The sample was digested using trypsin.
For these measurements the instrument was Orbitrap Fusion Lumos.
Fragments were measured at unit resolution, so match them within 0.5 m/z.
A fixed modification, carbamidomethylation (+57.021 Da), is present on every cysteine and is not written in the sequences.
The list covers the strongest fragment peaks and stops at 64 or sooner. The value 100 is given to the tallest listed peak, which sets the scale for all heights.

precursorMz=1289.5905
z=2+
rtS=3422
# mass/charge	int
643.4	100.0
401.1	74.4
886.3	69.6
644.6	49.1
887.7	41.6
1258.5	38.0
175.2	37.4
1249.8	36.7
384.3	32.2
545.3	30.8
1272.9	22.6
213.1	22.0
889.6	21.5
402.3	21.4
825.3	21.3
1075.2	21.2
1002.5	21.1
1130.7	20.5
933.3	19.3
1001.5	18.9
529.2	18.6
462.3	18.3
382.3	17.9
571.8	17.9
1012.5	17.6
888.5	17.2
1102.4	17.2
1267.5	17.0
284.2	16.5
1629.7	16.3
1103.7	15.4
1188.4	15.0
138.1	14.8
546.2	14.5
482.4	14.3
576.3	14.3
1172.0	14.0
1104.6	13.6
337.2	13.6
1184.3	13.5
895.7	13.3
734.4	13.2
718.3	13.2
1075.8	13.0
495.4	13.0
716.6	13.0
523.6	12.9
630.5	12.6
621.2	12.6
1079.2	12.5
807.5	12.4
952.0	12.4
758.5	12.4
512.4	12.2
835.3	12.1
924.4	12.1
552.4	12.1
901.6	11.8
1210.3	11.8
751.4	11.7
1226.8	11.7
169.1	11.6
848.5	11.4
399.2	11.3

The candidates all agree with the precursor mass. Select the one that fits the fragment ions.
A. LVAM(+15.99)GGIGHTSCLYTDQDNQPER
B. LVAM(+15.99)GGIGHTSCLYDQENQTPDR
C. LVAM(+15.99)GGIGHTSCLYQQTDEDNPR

It is A, LVAM(+15.99)GGIGHTSCLYTDQDNQPER.

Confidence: 99%
Explained peaks:
ion	m/z
y5	643.4
y3	401.1
y7	886.3
y5+i	644.6
y1	175.2
b6	545.3
b2	213.1
y3+i	402.3
y8	1001.5
y4	529.2
y9	1102.4
b3	284.2
b6+i	546.2
y6	758.5